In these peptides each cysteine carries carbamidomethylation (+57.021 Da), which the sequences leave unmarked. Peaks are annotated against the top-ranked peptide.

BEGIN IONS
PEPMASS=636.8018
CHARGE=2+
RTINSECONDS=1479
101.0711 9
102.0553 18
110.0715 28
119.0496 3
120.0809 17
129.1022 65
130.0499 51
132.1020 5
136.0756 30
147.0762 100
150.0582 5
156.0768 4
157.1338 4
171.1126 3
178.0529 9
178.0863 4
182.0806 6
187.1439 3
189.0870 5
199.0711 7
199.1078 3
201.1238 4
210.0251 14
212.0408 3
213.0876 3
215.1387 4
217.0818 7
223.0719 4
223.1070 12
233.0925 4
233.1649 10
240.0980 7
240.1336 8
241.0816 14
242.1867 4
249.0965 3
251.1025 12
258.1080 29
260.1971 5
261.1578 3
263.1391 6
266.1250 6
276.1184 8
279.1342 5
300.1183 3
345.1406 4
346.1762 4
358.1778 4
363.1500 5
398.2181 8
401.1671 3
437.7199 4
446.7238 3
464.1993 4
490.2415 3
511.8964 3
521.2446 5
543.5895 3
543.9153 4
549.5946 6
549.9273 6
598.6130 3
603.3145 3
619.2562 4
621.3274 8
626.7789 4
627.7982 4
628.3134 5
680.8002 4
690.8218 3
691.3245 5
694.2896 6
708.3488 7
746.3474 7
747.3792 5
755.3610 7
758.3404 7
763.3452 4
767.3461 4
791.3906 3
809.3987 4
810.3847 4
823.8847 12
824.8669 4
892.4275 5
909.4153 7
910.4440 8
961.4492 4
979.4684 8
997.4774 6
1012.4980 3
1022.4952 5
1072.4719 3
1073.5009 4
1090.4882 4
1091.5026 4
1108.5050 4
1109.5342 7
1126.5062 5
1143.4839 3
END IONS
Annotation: y1+ = 147.0762, y2+ = 276.1184, y3+ = 363.1500, y4+ = 464.1993, y8+ = 909.4153, y9+ = 1022.4952, y10+ = 1109.5342, b2+ = 251.1025, b5+ = 621.3274, b6+ = 708.3488, b7+ = 809.3987, b8+ = 910.4440, b9+ = 997.4774, b10+ = 1126.5062, y1-NH3+ = 130.0499, y2-H2O+ = 258.1080, y3-H2O+ = 345.1406, y10-H2O+ = 1091.5026, b2-H2O+ = 233.0925, b3-H2O+ = 346.1762, b5-H2O+ = 603.3145, b6-NH3+ = 691.3245, b7-H2O+ = 791.3906, b8-H2O+ = 892.4275, b8-H2O++ = 446.7238, b9-H2O+ = 979.4684, b9-H2O++ = 490.2415, b10-H2O+ = 1108.5050, a2+ = 223.1070, precursor-H2O++ = 627.7982, int. ST = 189.0870, int. ES-H2O = 199.0711, int. SL = 201.1238, int. ES = 217.0818, int. LK = 242.1867, imm(Q) = 101.0711, imm(E) = 102.0553, imm(Y) = 136.0756
Shortlist:
1. YSLKESTTSEQ	99%
Elemental formula: C53H85N13O23
Theoretical neutral mass: 1271.5881 Da
Precursor error: +0.7 ppm
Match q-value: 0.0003
Protein match: ATP synthase F(1) complex subunit gamma, mitochondrial (ATP5F1C, P36542)
Position in protein: 240-250
Organism: Homo sapiens
Order taken from the database: K4-E5

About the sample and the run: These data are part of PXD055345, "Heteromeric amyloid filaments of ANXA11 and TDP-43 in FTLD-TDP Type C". Source species: Homo sapiens. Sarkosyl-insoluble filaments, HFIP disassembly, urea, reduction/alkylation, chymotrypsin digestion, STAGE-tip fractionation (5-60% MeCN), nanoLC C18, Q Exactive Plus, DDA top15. Sample details: material: prefrontal cortex, sarkosyl-insoluble filament extract; clinical group: FTLD-TDP type C; extract: sarkosyl-insoluble, chymotrypsin digest; fraction: 1. Proteolytic enzyme: chymotrypsin. Spectra were acquired by HCD fragmentation; the instrument was Q Exactive Plus.